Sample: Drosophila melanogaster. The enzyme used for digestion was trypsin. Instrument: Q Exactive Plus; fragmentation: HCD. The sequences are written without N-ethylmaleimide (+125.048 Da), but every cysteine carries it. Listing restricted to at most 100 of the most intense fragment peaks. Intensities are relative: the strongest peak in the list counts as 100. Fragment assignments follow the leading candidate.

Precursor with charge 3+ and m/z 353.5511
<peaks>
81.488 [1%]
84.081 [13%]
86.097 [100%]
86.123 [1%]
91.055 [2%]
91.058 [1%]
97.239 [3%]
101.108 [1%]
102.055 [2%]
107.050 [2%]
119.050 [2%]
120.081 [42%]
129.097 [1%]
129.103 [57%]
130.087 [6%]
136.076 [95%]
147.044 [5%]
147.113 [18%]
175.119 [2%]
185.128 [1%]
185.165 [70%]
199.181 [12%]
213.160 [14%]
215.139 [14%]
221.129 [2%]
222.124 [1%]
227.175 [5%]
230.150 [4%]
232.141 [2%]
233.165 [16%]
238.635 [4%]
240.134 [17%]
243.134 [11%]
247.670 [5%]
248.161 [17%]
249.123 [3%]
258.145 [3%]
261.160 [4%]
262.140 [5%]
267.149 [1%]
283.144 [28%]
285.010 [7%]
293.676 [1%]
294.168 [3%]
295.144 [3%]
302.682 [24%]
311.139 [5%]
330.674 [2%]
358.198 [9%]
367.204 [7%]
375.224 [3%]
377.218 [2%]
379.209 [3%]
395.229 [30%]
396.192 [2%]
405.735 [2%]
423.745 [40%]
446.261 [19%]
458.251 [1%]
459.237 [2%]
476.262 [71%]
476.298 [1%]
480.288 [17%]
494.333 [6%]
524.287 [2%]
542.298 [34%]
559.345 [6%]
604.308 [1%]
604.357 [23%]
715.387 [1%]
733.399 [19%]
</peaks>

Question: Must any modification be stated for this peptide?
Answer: No, none.

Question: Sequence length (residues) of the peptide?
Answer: Residue count: 9.

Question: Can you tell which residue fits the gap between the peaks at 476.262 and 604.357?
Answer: Spacing 128.095 -> lysine (K), residue mass 128.095.

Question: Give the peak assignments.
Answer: immonium K-NH3 = 84.081, immonium L/I = 86.097, immonium K = 101.108, immonium E = 102.055, immonium F = 120.081, y1 = 175.119, a2 = 185.165, II-CO internal = 199.181, b2 = 213.160, IE-CO internal = 215.139, II internal = 227.175, EK-CO internal = 230.150, y2 = 232.141, y4++ = 238.635, EK-H2O internal = 240.134, IE internal = 243.134, EK internal = 258.145, y5-NH3++ = 294.168, y5++ = 302.682, y6-H2O++ = 358.198, y6++ = 367.204, y3 = 379.209, y7++ = 423.745, y4-H2O = 458.251, y4-NH3 = 459.237, y4 = 476.262, y8++ = 480.288, y5 = 604.357, y6-H2O = 715.387, y6 = 733.399

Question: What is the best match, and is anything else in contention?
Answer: VIIEKPFGR
Confidence in the match: 99%

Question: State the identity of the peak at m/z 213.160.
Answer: The m/z 213.160 peak is b2, meaning the first 2 residues (VI), charge 1+.

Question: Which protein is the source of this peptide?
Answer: Glucose-6-phosphate 1-dehydrogenase (G6pd, P12646), residues 171 to 179.

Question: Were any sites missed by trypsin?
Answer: No, none.